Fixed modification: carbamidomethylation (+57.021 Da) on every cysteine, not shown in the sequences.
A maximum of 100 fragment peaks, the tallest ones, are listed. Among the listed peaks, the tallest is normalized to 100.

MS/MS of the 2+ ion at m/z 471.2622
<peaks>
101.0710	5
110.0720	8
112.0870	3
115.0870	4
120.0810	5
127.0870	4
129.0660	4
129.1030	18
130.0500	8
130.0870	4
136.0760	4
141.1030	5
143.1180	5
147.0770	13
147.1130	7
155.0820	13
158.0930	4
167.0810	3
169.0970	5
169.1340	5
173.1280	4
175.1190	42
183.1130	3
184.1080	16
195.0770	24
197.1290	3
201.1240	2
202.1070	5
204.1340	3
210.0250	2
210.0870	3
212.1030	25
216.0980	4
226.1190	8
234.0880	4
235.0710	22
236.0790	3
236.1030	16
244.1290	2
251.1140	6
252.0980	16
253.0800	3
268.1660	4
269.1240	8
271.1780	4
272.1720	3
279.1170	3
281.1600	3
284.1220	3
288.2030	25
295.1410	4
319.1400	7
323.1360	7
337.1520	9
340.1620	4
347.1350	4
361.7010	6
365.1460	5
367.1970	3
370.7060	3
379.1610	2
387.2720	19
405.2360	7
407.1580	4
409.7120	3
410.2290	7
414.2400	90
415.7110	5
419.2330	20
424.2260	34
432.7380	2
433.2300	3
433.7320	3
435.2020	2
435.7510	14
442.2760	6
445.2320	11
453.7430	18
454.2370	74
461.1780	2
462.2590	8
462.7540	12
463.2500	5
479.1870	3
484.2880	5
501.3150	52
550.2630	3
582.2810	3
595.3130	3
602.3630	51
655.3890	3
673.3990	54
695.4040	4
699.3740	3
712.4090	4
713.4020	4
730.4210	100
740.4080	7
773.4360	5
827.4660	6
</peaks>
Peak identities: 175.1190 (y1 +R), 288.2030 (y2 +L), 387.2720 (y3 +V), 501.3150 (y4 +N), 602.3630 (y5 +T), 673.3990 (y6 +A), 730.4210 (y7 +G), 827.4660 (y8 +P), 414.2400 (y8++), 212.1030 (b2 +NP), 269.1240 (b3 +G), 340.1620 (b4 +A), 158.0930 (y1-NH3), 271.1780 (y2-NH3), 484.2880 (y4-NH3), 655.3890 (y6-H2O), 712.4090 (y7-H2O), 405.2360 (y8-H2O++), 195.0770 (b2-NH3), 251.1140 (b3-H2O), 252.0980 (b3-NH3), 323.1360 (b4-NH3), 184.1080 (a2), 462.2590 (prec-H2O++), 101.0710 (internal GA-CO), 127.0870 (internal PG-CO), 129.0660 (internal GA), 155.0820 (internal PG), 216.0980 (internal TN), 226.1190 (internal PGA), 112.0870 (imm. R-NH3)
Matches:
1. NPGATNVLR, probability 99%
PTMs: none
Monoisotopic mass: 940.5090 Da
Precursor error: +0.9 ppm
Explained intensity: 56%
Bond coverage: 8 of 8
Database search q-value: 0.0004
Source protein: Glycerol-3-phosphate acyltransferase (plsY, Q2T0L4)
Residues: 38-46
Taxon: Burkholderia thailandensis
Order not shown by the fragments: none

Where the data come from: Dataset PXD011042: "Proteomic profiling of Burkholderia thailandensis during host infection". Species listed for the study: Homo sapiens and Burkholderia thailandensis. Conditions of this sample: extract: total lysate (input); fraction: gel band 10. Proteolytic enzyme: trypsin. Spectrometer: Q Exactive.